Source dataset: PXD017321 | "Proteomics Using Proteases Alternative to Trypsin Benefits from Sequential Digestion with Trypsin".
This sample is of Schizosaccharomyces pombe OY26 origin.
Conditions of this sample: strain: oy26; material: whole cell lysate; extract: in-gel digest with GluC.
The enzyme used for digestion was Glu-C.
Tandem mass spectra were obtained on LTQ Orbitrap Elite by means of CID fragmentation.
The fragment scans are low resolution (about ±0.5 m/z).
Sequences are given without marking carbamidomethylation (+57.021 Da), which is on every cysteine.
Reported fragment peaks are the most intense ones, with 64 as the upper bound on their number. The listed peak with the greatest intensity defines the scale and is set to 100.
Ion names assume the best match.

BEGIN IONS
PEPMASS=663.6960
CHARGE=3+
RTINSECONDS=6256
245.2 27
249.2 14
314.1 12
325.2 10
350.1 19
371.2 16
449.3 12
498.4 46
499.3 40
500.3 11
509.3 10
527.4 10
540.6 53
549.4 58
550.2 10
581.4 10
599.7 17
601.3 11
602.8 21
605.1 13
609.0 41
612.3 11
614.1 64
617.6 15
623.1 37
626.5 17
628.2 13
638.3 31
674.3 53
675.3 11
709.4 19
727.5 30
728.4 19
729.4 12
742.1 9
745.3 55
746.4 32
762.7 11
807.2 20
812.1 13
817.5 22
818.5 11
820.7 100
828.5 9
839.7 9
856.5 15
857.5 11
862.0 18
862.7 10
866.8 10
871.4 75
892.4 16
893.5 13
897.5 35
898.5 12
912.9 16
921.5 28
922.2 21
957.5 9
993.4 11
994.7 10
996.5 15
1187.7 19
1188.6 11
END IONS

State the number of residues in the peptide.
The peptide is 20 residues long.

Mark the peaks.
249.2 -> y2 | 350.1 -> y3 | 371.2 -> b4 | 449.3 -> b9^2 or y4 | 549.4 -> b11^2 | 614.1 -> b12-H2O^2 | 623.1 -> b12^2 | 674.3 -> y7 | 675.3 -> y7 iso1 | 745.3 -> y8 | 746.4 -> y8 iso1 | 820.7 -> b17^2 | 862.0 -> b18-H2O^2 | 871.4 -> b18^2 | 892.4 -> y9 | 897.5 -> b9 | 898.5 -> b9 iso1 | 921.5 -> b19^2 | 993.4 -> y10 | 996.5 -> b10

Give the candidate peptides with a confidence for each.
{"TGVIKPGMIVTFAPAGVTTE": "99%"}

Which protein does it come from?
Elongation factor 1-alpha-A (tef101, P0CT53), residues 267 to 286; the same sequence is also encoded elsewhere (other genes: 1).

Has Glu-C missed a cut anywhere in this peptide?
Missed sites: 0.

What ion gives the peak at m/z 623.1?
The m/z 623.1 peak is b12^2, meaning the first 12 residues (TGVIKPGMIVTF), charge 2+.

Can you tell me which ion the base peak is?
m/z 820.7 represents b17^2, namely the first 17 residues (TGVIKPGMIVTFAPAGV), charge 2+.